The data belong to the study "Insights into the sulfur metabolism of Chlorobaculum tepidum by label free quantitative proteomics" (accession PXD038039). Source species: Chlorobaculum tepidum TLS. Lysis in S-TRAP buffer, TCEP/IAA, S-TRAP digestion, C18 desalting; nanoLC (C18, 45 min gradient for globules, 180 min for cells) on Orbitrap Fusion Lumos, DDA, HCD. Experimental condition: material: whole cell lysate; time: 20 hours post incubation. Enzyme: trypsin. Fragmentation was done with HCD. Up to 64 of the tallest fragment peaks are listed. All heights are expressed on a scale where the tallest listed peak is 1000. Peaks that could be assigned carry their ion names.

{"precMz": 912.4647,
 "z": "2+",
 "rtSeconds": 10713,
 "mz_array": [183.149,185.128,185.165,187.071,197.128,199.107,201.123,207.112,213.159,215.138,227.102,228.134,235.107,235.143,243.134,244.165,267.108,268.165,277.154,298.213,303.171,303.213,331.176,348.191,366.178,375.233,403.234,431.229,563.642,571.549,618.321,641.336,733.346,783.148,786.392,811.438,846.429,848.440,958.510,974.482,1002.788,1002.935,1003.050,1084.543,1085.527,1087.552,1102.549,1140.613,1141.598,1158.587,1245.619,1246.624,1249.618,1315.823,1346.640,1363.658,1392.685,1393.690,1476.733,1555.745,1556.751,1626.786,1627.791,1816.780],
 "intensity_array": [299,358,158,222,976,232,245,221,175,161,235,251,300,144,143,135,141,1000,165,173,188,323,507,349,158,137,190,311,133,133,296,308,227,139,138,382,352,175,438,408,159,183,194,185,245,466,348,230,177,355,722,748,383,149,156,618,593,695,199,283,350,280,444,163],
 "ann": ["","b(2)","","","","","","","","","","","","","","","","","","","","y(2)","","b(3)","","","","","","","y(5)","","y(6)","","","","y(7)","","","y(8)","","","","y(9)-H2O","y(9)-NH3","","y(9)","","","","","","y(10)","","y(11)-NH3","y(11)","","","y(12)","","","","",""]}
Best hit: LAYLNFQQLDEADRK (99%)
Chemical formula: C81H126N22O26
Calculated monoisotopic mass: 1822.9214 Da
Precursor error: -3.6 ppm
Intensity explained: 23%
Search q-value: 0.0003
Protein's organism: Chlorobaculum tepidum
Neutral mass: 1822.915 Da
Residues whose order the peaks leave open: L1-A2, E11-D13, R14-K15